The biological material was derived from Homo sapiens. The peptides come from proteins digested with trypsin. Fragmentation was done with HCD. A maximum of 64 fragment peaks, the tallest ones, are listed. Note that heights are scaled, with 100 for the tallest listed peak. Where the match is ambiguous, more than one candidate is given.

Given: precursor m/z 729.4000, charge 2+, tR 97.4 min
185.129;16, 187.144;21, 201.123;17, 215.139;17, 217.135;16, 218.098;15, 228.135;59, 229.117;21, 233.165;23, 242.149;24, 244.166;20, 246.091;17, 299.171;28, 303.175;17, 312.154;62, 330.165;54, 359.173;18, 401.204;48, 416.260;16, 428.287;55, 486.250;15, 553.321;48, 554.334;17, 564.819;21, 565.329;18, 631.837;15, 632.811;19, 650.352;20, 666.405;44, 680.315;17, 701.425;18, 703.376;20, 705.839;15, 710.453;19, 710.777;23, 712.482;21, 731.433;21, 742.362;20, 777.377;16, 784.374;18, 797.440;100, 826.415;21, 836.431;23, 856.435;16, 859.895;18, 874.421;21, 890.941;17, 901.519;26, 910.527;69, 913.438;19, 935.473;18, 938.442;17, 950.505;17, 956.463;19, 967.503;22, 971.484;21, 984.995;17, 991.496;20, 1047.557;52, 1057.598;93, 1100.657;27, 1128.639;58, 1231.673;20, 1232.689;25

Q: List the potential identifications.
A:
* DTLAFLMIHLQR (confidence 99%)

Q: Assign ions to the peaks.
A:
303.18  y2
312.15  b3-H2O
330.17  b3
401.20  b4
416.26  y3
553.32  y4
564.82  y9(2+)
666.41  y5
797.44  y6
910.53  y7
1057.60  y8
1128.64  y9

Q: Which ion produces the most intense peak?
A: m/z 797.440: y6, the last 6 residues (MIHLQR), charge 1+.

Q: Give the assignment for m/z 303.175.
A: At m/z 303.175: y2, corresponding to the last 2 residues (QR), charge 1+.